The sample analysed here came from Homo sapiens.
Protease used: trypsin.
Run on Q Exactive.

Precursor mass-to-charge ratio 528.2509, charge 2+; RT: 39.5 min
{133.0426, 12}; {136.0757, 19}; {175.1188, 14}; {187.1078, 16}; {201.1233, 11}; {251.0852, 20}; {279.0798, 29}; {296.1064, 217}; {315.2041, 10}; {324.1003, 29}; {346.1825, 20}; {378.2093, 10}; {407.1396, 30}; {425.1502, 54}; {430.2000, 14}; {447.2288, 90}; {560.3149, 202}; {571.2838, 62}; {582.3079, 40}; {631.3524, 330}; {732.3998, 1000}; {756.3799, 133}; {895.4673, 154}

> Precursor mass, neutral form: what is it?
That works out to 1054.487 Da: (m/z − 1.00728) × 2.

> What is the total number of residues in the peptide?
A total of 9 residues.

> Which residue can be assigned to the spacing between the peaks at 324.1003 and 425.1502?
The observed gap, 101.0499, agrees with the residue mass of threonine (T), 101.0477.

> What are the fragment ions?
175.1188 [y1 +R], 346.1825 [y3 +NG], 447.2288 [y4 +T], 560.3149 [y5 +L], 631.3524 [y6 +A], 732.3998 [y7 +T], 895.4673 [y8 +Y], 324.1003 [b2 +C(cam)Y], 425.1502 [b3 +T], 430.2000 [y4-NH3], 407.1396 [b3-H2O], 133.0426 [a1], 296.1064 [a2], 136.0757 [immonium Y]

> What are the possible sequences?
1) C(cam)YTALTNGR - 99%

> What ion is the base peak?
m/z 732.3998 is labelled y7, which refers to the last 7 residues (TALTNGR), charge 1+.

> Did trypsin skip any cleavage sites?
No, none.